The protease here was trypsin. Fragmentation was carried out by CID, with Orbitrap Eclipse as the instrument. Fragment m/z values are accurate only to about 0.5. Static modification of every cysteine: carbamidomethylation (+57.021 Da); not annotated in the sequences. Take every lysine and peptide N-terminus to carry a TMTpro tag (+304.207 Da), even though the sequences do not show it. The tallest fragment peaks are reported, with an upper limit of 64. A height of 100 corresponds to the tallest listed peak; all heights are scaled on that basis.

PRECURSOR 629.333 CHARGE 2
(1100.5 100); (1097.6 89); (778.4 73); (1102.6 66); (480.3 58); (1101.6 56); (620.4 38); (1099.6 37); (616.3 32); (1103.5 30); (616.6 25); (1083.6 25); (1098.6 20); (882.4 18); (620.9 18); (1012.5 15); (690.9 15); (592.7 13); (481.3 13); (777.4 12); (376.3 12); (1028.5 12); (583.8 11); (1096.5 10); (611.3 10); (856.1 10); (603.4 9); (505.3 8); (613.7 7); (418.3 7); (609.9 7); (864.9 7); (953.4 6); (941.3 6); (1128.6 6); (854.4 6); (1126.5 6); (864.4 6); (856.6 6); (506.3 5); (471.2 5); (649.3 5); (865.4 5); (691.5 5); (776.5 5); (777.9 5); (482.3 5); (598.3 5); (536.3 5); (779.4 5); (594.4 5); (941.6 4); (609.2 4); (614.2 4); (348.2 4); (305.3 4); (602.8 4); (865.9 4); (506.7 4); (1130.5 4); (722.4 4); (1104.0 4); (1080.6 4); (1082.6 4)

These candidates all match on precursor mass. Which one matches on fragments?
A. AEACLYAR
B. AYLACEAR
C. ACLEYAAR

The answer is C, ACLEYAAR.

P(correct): 0.99
Peak identities:
mz,ion
778.4,b4+
480.3,y4+
620.4,parent-H2O++
1083.6,b7+
882.4,y7+
1012.5,b6+
481.3,y4+ isotope
376.3,b1+
864.4,y7-H2O+
649.3,b3+
536.3,b2+
779.4,b4+ isotope
609.2,y5+
348.2,a1+
305.3,y5++
722.4,y6+